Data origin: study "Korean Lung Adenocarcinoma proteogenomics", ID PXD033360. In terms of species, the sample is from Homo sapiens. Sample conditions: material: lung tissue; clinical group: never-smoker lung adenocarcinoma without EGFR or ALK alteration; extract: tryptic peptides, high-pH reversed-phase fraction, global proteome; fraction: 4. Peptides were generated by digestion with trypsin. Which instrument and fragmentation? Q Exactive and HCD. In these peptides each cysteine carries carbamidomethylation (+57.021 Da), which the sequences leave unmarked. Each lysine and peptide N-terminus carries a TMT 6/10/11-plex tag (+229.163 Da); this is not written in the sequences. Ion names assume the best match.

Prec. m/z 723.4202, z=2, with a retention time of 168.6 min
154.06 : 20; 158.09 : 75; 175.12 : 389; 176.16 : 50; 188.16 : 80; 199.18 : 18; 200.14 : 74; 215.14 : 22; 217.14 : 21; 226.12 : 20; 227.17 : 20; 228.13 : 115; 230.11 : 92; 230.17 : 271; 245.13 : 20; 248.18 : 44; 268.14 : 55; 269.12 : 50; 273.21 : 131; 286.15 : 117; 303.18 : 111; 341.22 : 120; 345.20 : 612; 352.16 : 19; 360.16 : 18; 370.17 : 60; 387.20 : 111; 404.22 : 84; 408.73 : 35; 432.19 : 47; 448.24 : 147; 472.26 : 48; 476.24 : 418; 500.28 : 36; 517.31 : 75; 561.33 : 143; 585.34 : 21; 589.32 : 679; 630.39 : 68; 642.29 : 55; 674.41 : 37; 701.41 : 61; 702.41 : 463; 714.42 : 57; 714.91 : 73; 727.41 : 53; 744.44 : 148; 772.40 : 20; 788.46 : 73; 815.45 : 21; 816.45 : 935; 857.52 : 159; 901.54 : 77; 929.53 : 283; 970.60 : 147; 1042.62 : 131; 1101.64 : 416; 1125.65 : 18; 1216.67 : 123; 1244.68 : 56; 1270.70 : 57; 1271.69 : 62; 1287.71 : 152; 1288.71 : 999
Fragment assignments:
y1	175.12
y2	303.18
y3	404.22
y4	517.31
y5	630.39
y6	744.44
y7	857.52
y8	970.60
y9	1101.64
b1	345.20
b2	476.24
b3	589.32
b4	702.41
b5	816.45
b6	929.53
b7	1042.62
y1-NH3	158.09
y2-NH3	286.15
y3-NH3	387.20
y4-NH3	500.28
y6-NH3	727.41
b8-H2O	1125.65
a2	448.24
a3	561.33
a4	674.41
a5	788.46
a6	901.54
p-H2O++	714.42
p-NH3++	714.91
int. LI-CO	199.18
int. IN-CO	200.14
int. LT	215.14
int. ML-CO	217.14
int. LI	227.17
int. IN	228.13
int. TQ	230.11
int. ML	245.13
int. LIN	341.22
int. MLIN	472.26
cleaved tag	230.17
Candidate: DMLINILTQR (prob. 99%)
Calculated mass: 1444.8275 Da; Precursor error: -1.1 ppm; Intensity explained: 76%; Bonds covered: 9 of 9; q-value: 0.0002; Protein's organism: Homo sapiens; Residues whose order the peaks leave open: none